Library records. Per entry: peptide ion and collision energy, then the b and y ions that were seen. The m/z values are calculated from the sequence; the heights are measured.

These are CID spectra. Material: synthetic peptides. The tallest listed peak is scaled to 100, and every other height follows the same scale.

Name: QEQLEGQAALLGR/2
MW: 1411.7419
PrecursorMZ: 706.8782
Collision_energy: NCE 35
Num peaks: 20
232.140 20 y2
258.108 3 b2
345.224 33 y3
386.167 7 b3
458.309 40 y4
499.251 7 b4
529.346 30 y5
578.328 7 y11²⁺
600.383 37 y6
628.294 13 b5
728.441 10 y7
785.463 100 y8
813.374 7 b7
884.411 7 b8
914.505 53 y9
955.448 10 b9
1027.589 23 y10
1068.532 17 b10
1155.648 17 y11
1181.616 20 b11

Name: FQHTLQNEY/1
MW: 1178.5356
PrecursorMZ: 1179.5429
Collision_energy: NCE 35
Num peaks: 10
413.193 7 b3
514.241 12 b4
553.225 2 y4
627.325 28 b5
666.309 3 y5
755.383 39 b6
767.357 5 y6
869.426 33 b7
904.416 77 y7
998.469 100 b8

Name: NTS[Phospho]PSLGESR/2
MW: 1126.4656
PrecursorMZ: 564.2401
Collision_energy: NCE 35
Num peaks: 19
175.119 4 y1
216.098 25 b2
262.151 36 y2
324.669 2 y6²⁺
373.196 10 y7²⁺
383.096 48 b3
391.194 8 y3
448.215 54 y4
456.695 12 y8²⁺
480.149 64 b4
507.219 48 y9²⁺
648.331 12 y6
680.265 6 b6
737.287 4 b7
745.384 100 y7
866.329 6 b8
912.382 46 y8
953.361 8 b9
1013.430 2 y9

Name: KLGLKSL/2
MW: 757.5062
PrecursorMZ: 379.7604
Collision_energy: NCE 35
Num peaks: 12
132.102 8 y1
219.134 33 y2
242.186 13 b2
299.208 8 b3
314.213 8 b6²⁺
347.229 10 y3
412.292 18 b4
460.313 3 y4
517.334 85 y5
540.387 62 b5
627.419 8 b6
630.419 100 y6

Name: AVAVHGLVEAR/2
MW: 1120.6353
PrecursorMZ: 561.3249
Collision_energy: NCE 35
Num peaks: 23
171.113 7 b2
175.119 3 y1
242.150 24 b3
246.156 36 y2
341.218 7 b4
375.199 8 y3
391.219 72 y7²⁺
438.751 2 b9²⁺
440.754 27 y8²⁺
474.267 14 y4
476.272 75 y9²⁺
478.277 40 b5
525.806 8 y10²⁺
535.299 7 b6
587.351 11 y5
644.373 93 y6
648.383 8 b7
747.451 9 b8
781.432 100 y7
876.494 39 b9
880.500 10 y8
947.531 4 b10
951.537 12 y9

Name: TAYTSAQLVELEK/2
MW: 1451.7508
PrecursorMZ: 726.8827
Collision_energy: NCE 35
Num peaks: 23
276.155 6 y2
336.155 9 b3
389.239 15 y3
437.203 11 b4
508.785 2 y9²⁺
518.282 69 y4
524.235 6 b5
559.309 10 y10²⁺
595.272 11 b6
617.350 32 y5
640.840 100 y11²⁺
676.359 5 y12²⁺
730.435 2 y6
836.415 19 b8
858.493 38 y7
929.530 37 y8
935.483 45 b9
1016.562 55 y9
1064.526 16 b10
1117.610 49 y10
1177.610 9 b11
1280.673 20 y11
1306.652 27 b12

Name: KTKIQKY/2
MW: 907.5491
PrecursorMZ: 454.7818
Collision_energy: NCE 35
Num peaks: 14
182.081 18 y1
230.150 6 b2
310.176 16 y2
340.211 4 y5²⁺
358.245 4 b3
364.245 100 b6²⁺
390.734 6 y6²⁺
438.235 32 y3
471.329 5 b4
551.319 10 y4
599.388 35 b5
679.414 23 y5
727.482 18 b6
780.461 56 y6

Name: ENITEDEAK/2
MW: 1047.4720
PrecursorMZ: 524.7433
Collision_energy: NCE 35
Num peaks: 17
218.150 6 y2
244.093 6 b2
346.659 1 y6²⁺
347.193 5 y3
357.177 6 b3
403.201 7 y7²⁺
458.225 2 b4
460.222 2 y8²⁺
462.219 43 y4
587.267 1 b5
591.262 44 y5
692.310 100 y6
702.294 1 b6
805.394 12 y7
831.337 1 b7
902.374 2 b8
919.437 3 y8

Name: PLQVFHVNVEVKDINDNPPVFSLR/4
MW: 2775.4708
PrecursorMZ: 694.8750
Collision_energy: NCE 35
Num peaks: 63
211.144 2 b2
288.203 1 y2
339.203 5 b3
359.716 8 y6²⁺
361.703 5 b6²⁺
375.235 4 y3
408.242 58 y7²⁺
411.237 4 b7²⁺
438.271 3 b4
465.264 2 y8²⁺
468.259 6 b8²⁺
505.604 2 y13³⁺
517.793 3 b9²⁺
522.303 19 y4
538.626 2 y14³⁺
540.303 3 b14³⁺
578.318 8 b15³⁺
579.799 2 y10²⁺
581.641 2 y15³⁺
582.314 9 b10²⁺
585.340 4 b5
614.663 3 y16³⁺
616.660 52 b16³⁺
621.372 13 y5
631.848 13 b11²⁺
636.341 3 y11²⁺
652.678 2 y17³⁺
654.674 19 b17³⁺
685.701 14 y18³⁺
687.025 2 b18³⁺
718.425 89 y6
719.376 44 b19³⁺
722.398 8 b6
731.387 6 y19³⁺
752.399 2 b20³⁺
753.409 6 b13²⁺
757.902 4 y13²⁺
780.410 10 y20³⁺
801.422 3 b21³⁺
807.436 8 y14²⁺
809.951 2 b14²⁺
813.432 17 y21³⁺
815.477 70 y7
821.467 4 b7
830.432 2 b22³⁺
856.119 36 y22³⁺
866.973 7 b15²⁺
868.127 7 b23³⁺
871.957 4 y15²⁺
893.813 16 y23³⁺
921.491 8 y16²⁺
924.486 24 b16²⁺
929.520 14 y8
935.510 4 b8
978.513 14 y17²⁺
981.508 100 b17²⁺
1028.047 3 y18²⁺
1030.034 1 b18²⁺
1034.578 4 b9
1044.547 2 y9
1128.095 2 b20²⁺
1163.621 3 b10
1262.689 5 b11